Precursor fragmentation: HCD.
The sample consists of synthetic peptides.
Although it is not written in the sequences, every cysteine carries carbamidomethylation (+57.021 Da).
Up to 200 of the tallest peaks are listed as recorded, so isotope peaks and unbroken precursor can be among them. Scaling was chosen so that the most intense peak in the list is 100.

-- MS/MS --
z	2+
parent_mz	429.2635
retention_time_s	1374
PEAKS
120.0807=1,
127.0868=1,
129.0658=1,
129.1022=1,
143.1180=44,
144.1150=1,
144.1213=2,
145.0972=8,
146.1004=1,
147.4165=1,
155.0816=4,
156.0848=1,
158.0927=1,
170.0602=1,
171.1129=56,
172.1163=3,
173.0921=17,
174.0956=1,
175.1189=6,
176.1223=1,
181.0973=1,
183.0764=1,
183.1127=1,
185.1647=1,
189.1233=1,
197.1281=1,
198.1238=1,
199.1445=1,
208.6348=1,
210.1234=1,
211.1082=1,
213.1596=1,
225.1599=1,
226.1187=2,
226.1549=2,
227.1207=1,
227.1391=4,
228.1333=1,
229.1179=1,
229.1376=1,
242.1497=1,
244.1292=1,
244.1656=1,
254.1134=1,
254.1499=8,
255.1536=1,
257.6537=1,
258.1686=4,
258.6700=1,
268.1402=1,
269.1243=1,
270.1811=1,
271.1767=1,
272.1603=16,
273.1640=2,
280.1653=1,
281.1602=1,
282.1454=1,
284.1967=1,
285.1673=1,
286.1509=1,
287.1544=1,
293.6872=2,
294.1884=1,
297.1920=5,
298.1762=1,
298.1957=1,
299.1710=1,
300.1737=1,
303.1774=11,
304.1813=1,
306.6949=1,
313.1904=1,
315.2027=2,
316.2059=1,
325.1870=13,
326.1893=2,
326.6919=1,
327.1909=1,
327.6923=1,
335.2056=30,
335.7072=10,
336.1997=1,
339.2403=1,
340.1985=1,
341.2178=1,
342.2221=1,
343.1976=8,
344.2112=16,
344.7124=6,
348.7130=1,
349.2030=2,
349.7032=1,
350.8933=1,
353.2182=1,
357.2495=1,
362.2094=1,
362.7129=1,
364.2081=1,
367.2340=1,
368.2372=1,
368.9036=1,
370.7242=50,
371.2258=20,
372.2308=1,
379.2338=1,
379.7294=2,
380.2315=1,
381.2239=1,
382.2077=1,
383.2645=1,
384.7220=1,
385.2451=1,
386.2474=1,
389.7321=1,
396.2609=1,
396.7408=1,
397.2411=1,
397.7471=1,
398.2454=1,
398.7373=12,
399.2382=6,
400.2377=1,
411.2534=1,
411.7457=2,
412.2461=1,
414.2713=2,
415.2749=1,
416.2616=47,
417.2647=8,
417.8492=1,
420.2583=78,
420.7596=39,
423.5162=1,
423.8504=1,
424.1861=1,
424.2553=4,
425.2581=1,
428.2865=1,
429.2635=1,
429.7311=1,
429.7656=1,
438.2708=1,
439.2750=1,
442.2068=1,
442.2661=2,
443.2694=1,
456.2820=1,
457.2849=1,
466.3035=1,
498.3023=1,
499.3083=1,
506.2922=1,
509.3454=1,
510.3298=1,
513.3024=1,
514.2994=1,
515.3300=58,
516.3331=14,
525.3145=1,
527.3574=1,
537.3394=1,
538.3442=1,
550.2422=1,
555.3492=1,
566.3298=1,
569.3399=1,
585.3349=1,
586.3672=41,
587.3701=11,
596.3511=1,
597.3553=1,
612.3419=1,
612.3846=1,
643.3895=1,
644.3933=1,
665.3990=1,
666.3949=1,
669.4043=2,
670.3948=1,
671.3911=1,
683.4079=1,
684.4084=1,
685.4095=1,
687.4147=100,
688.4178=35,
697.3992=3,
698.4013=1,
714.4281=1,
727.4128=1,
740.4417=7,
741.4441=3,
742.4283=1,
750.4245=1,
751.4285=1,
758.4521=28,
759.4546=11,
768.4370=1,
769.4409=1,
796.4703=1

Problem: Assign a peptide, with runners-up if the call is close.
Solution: VATAVLQR (99%)

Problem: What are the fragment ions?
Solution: 143.1180: a2 | 144.1213: a2 isotope | 145.0972: int(AT-CO) | 146.1004: int(AT-CO) isotope | 155.0816: int(AT-H2O) | 156.0848: int(AT-H2O) isotope | 158.0927: y1-NH3 | 171.1129: b2 | 172.1163: b2 isotope | 173.0921: int(AT) | 174.0956: int(AT) isotope | 175.1189: y1 | 176.1223: y1 isotope | 185.1647: int(VL-CO) | 213.1596: int(VL) | 226.1187: int(ATA-H2O) | 227.1207: int(ATA-H2O) isotope | 242.1497: int(LQ) | 244.1292: int(ATA) | 244.1656: a3 | 254.1499: b3-H2O | 255.1536: b3-H2O isotope | 258.1686: y4 2+ | 258.6700: y4 2+ isotope | 272.1603: b3 | 273.1640: b3 isotope | 284.1967: int(AVL) | 285.1673: y2-H2O | 286.1509: y2-NH3 | 287.1544: y2-NH3 isotope | 293.6872: y5 2+ | 294.1884: y5 2+ isotope | 303.1774: y2 | 304.1813: y2 isotope | 315.2027: a4 | 316.2059: a4 isotope | 325.1870: b4-H2O | 326.1893: b4-H2O isotope | 327.1909: b4-H2O 2nd isotope | 335.2056: y6-H2O 2+ | 335.7072: y6-H2O 2+ isotope | 341.2178: int(VLQ) | 342.2221: int(VLQ) isotope | 343.1976: b4 | 344.2112: y6 2+ | 344.7124: y6 2+ isotope | 370.7242: y7-H2O 2+ | 371.2258: y7-H2O 2+ isotope | 379.7294: y7 2+ | 380.2315: y7 2+ isotope | 385.2451: int(TAVL) | 386.2474: int(TAVL) isotope | 414.2713: a5 | 415.2749: a5 isotope | 416.2616: y3 | 417.2647: y3 isotope | 420.2583: precursor-H2O 2+ | 420.7596: precursor-H2O 2+ isotope | 424.2553: b5-H2O | 425.2581: b5-H2O isotope | 429.2635: precursor 2+ | 429.7656: precursor 2+ isotope | 442.2661: b5 | 443.2694: b5 isotope | 498.3023: y4-NH3 | 499.3083: y4-NH3 isotope | 515.3300: y4 | 516.3331: y4 isotope | 527.3574: a6 | 537.3394: b6-H2O | 538.3442: b6-H2O isotope | 555.3492: b6 | 569.3399: y5-NH3 | 586.3672: y5 | 587.3701: y5 isotope | 665.3990: b7-H2O | 669.4043: y6-H2O | 670.3948: y6-NH3 | 683.4079: b7 | 687.4147: y6 | 688.4178: y6 isotope | 740.4417: y7-H2O | 741.4441: y7-H2O isotope | 758.4521: y7 | 759.4546: y7 isotope

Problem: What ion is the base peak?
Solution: The peak at m/z 687.4147 belongs to y6, i.e. the last 6 residues (TAVLQR), charge 1+.

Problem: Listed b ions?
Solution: b2, b3, b4, b5, b6 and b7.